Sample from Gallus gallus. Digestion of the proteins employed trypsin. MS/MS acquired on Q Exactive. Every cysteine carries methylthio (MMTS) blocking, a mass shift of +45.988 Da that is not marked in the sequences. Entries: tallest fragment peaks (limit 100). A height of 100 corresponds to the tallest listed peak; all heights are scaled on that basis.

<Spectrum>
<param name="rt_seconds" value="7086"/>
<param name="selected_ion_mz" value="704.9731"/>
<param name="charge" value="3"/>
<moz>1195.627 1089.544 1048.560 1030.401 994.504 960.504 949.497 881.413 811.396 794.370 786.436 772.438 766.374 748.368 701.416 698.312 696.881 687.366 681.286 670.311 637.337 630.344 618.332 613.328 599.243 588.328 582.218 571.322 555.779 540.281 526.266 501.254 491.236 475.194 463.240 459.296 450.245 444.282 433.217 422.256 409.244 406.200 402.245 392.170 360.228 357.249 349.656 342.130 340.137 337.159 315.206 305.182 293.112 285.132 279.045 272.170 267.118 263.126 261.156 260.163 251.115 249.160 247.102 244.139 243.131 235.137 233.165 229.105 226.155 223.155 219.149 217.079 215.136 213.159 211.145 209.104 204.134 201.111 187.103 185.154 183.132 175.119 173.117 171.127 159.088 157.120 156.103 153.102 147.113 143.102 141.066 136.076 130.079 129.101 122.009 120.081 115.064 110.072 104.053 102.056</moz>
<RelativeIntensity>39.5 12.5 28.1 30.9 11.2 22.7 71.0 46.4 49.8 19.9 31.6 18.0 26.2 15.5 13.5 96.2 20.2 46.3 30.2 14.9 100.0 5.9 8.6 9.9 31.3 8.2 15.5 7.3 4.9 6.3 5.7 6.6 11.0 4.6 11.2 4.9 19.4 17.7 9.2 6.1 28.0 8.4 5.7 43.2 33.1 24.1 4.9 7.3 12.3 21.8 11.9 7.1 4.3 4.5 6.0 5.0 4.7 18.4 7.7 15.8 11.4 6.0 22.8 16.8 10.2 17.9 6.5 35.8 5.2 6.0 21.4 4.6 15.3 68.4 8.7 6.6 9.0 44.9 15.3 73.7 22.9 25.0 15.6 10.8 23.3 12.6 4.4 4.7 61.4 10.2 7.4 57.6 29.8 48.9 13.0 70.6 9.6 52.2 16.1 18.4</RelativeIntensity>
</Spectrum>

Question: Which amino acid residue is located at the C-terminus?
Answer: K (lysine).

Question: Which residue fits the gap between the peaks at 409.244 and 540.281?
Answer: Gap: 131.037 | Match: methionine (M) | Residue mass: 131.040

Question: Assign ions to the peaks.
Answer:
* 102.056 = immonium E
* 104.053 = immonium M
* 110.072 = immonium H
* 129.101 = y1-H2O
* 136.076 = immonium Y
* 147.113 = y1
* 337.159 = b3
* 342.130 = int DEP
* 349.656 = b6++
* 406.200 = b7++
* 409.244 = y3
* 433.217 = b4-NH3
* 450.245 = b4
* 540.281 = y4
* 582.218 = b5-NH3
* 599.243 = b5
* 637.337 = y5
* 670.311 = a6
* 681.286 = b6-NH3
* 698.312 = b6
* 748.368 = y6-H2O
* 766.374 = y6
* 794.370 = b7-NH3
* 811.396 = b7
* 881.413 = y7
* 1030.401 = y8

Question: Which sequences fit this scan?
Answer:
1) QAHLCVLASNCDEPMYVK, probability 99%

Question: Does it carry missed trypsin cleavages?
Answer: No, none.